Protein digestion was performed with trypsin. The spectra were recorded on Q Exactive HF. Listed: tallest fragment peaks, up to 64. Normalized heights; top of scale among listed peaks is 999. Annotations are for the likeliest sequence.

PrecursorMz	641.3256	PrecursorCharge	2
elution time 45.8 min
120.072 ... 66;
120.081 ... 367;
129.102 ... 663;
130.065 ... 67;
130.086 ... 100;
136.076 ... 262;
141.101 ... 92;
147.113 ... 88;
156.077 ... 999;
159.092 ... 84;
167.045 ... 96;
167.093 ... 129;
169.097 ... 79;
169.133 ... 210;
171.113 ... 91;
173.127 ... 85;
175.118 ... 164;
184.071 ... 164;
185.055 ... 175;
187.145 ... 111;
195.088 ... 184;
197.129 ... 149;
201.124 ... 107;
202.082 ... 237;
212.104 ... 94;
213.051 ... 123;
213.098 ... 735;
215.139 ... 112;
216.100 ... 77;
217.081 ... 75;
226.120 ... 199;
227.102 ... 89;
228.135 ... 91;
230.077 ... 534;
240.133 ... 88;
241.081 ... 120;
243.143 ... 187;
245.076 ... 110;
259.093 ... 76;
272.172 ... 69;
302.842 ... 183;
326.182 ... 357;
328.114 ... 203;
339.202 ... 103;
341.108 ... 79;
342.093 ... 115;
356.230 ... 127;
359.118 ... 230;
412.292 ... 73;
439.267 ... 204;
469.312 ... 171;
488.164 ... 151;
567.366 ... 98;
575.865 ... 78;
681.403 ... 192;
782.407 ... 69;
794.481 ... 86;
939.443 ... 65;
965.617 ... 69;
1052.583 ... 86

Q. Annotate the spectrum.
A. y(1) +H = 156.077, y(2) +G = 213.098, y(3) +L = 326.182, y(4) +L = 439.267, y(5) +K = 567.366, y(6) +N = 681.403, y(7) +L = 794.481, y(9) +EE = 1052.583, b(2) +ND = 230.077, b(3) +E = 359.118, b(4) +E = 488.164, y(2)-H2O = 195.088, b(2)-NH3 = 213.051, b(3)-H2O = 341.108, b(3)-NH3 = 342.093, b(8)-NH3 = 939.443, a(2) = 202.082, internal LG = 171.113, internal DE-CO = 217.081, internal LN = 228.135, internal EE-H2O = 241.081, internal NK = 243.143, internal DE = 245.076, internal EE = 259.093, internal LNK = 356.230, internal KLLG = 412.292, internal LNKL = 469.312

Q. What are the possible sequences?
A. NDEELNKLLGH (almost certain, 99%)

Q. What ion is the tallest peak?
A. The ion at m/z 156.077 is y(1), corresponding to the last residue (H), charge 1+.

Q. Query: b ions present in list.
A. b2, b3 and b4.

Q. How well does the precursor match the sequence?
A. Compared with the calculated m/z (641.3253), the error amounts to +0.4 ppm.